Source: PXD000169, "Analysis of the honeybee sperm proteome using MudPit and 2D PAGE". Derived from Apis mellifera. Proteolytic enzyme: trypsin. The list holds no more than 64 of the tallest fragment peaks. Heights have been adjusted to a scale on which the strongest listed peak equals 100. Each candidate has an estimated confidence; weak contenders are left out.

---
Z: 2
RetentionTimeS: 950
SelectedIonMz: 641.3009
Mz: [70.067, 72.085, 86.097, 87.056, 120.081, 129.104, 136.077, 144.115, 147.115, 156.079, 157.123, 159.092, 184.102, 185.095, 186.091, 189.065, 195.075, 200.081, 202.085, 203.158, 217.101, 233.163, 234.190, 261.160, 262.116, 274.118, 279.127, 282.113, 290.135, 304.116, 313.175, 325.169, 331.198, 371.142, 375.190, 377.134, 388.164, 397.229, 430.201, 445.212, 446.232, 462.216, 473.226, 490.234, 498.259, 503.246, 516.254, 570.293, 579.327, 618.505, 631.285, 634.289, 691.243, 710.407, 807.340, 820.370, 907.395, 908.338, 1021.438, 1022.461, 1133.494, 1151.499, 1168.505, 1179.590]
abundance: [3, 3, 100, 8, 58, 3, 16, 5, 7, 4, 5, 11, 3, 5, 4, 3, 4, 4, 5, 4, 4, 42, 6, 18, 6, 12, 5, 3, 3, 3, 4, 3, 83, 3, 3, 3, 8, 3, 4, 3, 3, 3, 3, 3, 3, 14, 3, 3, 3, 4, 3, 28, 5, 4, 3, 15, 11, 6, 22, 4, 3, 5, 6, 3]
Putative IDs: {"IFNSWMGDPSK": "99%"}
Monoisotopic mass: 1280.5860 Da
Explained intensity: 76%
Bond coverage: 9 of 10
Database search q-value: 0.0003
From protein: 4-aminobutyrate aminotransferase, mitochondrial isoform X2 (412177, A0A7M7R9N0)
Organism: Apis mellifera
Matched peaks: {"86.097": "L/I immonium", "331.198": "y(3)", "120.081": "F immonium", "233.163": "a(2)", "634.289": "y(6)", "1021.438": "y(9)", "261.160": "b(2)", "820.370": "y(7)", "503.246": "y(5)", "274.118": "int. SW", "907.395": "y(8)", "159.092": "W immonium", "87.056": "N immonium", "388.164": "int. NSW", "147.115": "y(1)", "1168.505": "y(10)", "262.116": "int. FN", "202.085": "int. NS", "185.095": "int. PS", "1151.499": "y(10)-17", "446.232": "y(4)", "129.104": "y(1)-18", "70.067": "P immonium", "631.285": "b(5)-17", "445.212": "b(4)-17"}